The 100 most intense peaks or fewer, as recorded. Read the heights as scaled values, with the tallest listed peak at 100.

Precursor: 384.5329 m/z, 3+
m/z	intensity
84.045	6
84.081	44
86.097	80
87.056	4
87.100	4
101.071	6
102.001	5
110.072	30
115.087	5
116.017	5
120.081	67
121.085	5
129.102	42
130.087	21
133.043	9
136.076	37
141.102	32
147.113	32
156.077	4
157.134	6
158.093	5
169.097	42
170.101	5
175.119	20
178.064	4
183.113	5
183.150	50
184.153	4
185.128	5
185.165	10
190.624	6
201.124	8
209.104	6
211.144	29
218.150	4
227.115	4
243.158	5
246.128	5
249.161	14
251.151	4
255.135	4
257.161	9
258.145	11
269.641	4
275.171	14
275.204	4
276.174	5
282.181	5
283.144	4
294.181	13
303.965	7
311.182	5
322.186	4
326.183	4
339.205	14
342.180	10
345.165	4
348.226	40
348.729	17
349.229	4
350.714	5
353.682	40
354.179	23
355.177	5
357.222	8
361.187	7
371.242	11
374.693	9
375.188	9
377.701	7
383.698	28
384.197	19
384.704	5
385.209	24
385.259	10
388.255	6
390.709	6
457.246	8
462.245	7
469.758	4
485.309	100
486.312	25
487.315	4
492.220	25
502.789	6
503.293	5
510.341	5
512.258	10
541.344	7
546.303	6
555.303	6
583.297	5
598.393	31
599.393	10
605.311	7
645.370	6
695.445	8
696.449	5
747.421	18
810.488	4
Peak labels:
84.081 immonium K-NH3
86.097 immonium L/I
87.100 immonium L/I M+1
110.072 immonium H
129.102 y1-H2O+
130.087 y1-NH3+
133.043 a1+
147.113 y1+
510.341 y4+
Top hit: C[Carbamidomethyl]C[Carbamidomethyl]LAHLLHK
Assignment confidence: 0.90
Molecular formula: C49H82N16O12S2
Mass error: +2.5 ppm
Backbone bonds with an ion: 2 of 8
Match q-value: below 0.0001
Protein: Hormone-sensitive lipase (Lipe, P54310)
Residues: 81-89
Protein's organism: Mus musculus
Observed mass: 1150.577 Da
Order not fixed by the main ion series: C1-H5, L6-H8
Likely also present: APLPIQK (2+, m/z 383.75): b2+ 169.097, y2+ 275.171, b3+ 282.181, y3+ 388.255, y4+ 485.309, y5+ 598.393, y6+ 695.445

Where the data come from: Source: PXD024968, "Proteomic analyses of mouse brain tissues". Species sampled: Mus musculus. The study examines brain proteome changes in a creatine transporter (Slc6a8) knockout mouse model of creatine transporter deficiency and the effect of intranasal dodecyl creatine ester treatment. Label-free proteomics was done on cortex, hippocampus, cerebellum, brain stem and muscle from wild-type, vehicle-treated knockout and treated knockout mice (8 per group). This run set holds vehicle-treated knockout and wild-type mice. Protease for the digest: trypsin. The measurements used Q Exactive HF as the mass spectrometer and HCD for fragmentation.